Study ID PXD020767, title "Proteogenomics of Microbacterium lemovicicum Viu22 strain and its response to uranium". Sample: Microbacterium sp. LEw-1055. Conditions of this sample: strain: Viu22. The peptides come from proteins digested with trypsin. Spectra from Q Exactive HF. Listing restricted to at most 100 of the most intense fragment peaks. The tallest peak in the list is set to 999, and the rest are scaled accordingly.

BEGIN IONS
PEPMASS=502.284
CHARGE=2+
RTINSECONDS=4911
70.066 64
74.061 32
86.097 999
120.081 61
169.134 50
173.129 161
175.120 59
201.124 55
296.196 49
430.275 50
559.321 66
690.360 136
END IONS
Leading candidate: LSLMEALAR
Assignment confidence: secure
PTMs: none; Theoretical neutral mass: 1002.5532 Da; Matched intensity: 88%; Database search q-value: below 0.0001; Observed mass: 1002.553 Da
Identified fragments: y1 175.12, y4 430.28, y5 559.32, y6 690.36, b2 201.12, b3-H2O 296.20, a2 173.13, immonium L/I 86.10